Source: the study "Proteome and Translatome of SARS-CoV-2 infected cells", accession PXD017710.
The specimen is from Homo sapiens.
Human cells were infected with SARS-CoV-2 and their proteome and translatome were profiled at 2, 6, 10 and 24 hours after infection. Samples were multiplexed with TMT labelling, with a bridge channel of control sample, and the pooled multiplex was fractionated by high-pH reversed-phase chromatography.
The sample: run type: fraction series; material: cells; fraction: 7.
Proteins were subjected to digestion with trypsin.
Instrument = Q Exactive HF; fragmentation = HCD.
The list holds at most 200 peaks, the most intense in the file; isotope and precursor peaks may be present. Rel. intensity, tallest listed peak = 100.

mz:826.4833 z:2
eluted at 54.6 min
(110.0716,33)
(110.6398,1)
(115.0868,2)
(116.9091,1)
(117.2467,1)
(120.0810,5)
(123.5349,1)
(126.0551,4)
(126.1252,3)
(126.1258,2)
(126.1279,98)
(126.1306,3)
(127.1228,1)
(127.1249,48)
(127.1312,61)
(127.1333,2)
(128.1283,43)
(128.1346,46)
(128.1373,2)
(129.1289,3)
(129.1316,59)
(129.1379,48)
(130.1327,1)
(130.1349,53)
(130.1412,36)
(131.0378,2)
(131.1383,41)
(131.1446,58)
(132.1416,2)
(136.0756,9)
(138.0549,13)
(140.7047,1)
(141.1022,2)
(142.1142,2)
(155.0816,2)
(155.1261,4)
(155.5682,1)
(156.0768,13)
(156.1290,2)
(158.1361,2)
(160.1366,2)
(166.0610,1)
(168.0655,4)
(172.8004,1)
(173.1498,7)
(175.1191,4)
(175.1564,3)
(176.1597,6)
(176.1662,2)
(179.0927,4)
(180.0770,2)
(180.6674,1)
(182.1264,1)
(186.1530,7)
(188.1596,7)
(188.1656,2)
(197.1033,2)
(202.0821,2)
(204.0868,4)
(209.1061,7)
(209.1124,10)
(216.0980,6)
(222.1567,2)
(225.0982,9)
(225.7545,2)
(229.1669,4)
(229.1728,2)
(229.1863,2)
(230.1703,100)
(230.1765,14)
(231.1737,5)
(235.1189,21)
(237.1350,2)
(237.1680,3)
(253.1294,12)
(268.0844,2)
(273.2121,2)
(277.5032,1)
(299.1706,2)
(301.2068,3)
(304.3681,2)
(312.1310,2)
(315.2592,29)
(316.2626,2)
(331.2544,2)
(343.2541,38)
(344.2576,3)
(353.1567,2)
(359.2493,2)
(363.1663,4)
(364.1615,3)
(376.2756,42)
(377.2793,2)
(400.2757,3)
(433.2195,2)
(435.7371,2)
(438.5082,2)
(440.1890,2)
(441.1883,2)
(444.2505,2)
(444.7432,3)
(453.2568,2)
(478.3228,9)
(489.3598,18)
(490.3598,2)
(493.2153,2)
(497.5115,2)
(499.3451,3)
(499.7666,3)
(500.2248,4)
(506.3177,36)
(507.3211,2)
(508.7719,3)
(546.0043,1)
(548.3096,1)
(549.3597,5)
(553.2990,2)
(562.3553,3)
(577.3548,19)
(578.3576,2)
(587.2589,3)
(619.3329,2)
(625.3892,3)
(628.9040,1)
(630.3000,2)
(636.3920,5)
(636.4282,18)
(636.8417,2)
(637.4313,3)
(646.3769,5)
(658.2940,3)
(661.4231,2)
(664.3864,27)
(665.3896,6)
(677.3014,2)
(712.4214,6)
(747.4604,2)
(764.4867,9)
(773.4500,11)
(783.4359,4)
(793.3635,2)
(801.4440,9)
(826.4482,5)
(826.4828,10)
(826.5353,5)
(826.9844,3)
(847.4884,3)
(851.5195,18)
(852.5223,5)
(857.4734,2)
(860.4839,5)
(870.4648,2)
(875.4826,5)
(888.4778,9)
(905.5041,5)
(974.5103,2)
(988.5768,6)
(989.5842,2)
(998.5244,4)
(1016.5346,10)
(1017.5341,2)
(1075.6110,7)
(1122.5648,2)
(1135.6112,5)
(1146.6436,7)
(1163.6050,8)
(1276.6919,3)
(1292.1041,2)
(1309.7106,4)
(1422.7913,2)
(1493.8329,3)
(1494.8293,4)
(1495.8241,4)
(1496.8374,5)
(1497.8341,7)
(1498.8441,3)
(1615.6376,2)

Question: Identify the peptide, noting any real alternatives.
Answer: [TMT6plex]-LYASHSQFIK[TMT6plex] (confidence 99%)

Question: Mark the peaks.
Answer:
376.2756 y1
489.3598 y2
636.4282 y3
764.4867 y4
851.5195 y5
988.5768 y6
1075.6110 y7
1146.6436 y8
1309.7106 y9
343.2541 b1
506.3177 b2
577.3548 b3
664.3864 b4
801.4440 b5
888.4778 b6
444.7432 b6²⁺
1016.5346 b7
508.7719 b7²⁺
1163.6050 b8
1276.6919 b9
359.2493 y1-NH3
747.4604 y4-NH3
646.3769 b4-H2O
783.4359 b5-H2O
870.4648 b6-H2O
435.7371 b6-H2O²⁺
998.5244 b7-H2O
499.7666 b7-H2O²⁺
315.2592 a1
478.3228 a2
549.3597 a3
636.3920 a4
773.4500 a5
860.4839 a6
1135.6112 a8
826.4828 prec²⁺
197.1033 internal-SH-CO
216.0980 internal-SQ
225.0982 internal-SH
312.1310 internal-SHS
353.1567 internal-HSQ
363.1663 internal-SQF
440.1890 internal-SHSQ
500.2248 internal-HSQF
110.0716 imm. H
120.0810 imm. F
136.0756 imm. Y
230.1703 whole tag
126.1252 reporter
126.1258 reporter
126.1279 reporter
126.1306 reporter
127.1228 reporter
127.1249 reporter
127.1312 reporter
127.1333 reporter
128.1283 reporter
128.1346 reporter
128.1373 reporter
129.1289 reporter
129.1316 reporter
129.1379 reporter
130.1327 reporter
130.1349 reporter
130.1412 reporter
131.1383 reporter
131.1446 reporter
132.1416 reporter iso1
231.1737 whole tag iso1
316.2626 a1 iso1
344.2576 b1 iso1
377.2793 y1 iso1
490.3598 y2 iso1
507.3211 b2 iso1
578.3576 b3 iso1
637.4313 y3 iso1
665.3896 b4 iso1
826.9844 prec²⁺ iso1
852.5223 y5 iso1
989.5842 y6 iso1
1017.5341 b7 iso1

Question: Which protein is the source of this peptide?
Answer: ADP-ribose pyrophosphatase, mitochondrial (NUDT9, Q9BW91), residues 320 to 329.

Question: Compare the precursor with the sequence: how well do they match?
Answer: The calculated m/z comes out at 826.4822, for an error of +1.3 ppm.